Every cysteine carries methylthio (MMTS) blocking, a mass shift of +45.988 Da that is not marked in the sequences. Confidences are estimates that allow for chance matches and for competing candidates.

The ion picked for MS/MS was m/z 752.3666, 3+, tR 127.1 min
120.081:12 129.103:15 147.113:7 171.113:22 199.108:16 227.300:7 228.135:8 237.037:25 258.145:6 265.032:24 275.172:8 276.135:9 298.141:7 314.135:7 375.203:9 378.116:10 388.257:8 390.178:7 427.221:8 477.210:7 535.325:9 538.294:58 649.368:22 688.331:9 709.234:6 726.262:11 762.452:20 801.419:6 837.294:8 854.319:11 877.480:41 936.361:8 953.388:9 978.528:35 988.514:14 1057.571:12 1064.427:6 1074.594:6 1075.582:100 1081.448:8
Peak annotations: 147.11: y1+, 275.17: y2+, 388.26: y3+, 535.33: y4+, 649.37: y5+, 762.45: y6+, 877.48: y7+, 978.53: y8+, 1075.58: y9+, 538.29: y9++, 265.03: b2+, 378.12: b3+, 726.26: b6+, 854.32: b7+, 953.39: b8+, 1081.45: b10+, 129.10: y1-H2O+, 258.15: y2-NH3+, 1057.57: y9-H2O+, 709.23: b6-NH3+, 837.29: b7-NH3+, 936.36: b8-NH3+, 1064.43: b10-NH3+, 237.04: a2+, 171.11: internal VA, 199.11: internal PT, 228.14: internal QV, 276.14: internal FQ, 314.14: internal PTN[+0.9840], 375.20: internal FQV, 390.18: internal NFQ, 427.22: internal PTN[+0.9840]I, 477.21: internal SNFQ, 688.33: internal PTN[+0.9840]INF, 120.08: immonium F
Shortlist:
1. DCLSNFQVAGVPTN[+0.9840]INFLQK (confidence 99%)
Calculated mass: 2254.0762 Da
Share of listed intensity explained: 93%
Bonds covered: 15 of 19
Stretches of unproven order: D1-C2, S4-F6, A9-G10

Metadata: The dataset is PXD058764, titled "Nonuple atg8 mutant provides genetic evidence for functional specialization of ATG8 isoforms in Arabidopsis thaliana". The sample comes from Arabidopsis thaliana. Experimental condition: strain: Col-0; material: seedlings, 7-day-old; extract: streptavidin pull-down of biotinylated proteins, on-bead trypsin digest. The digestion used trypsin. Instrument = Orbitrap Exploris 480; fragmentation = HCD.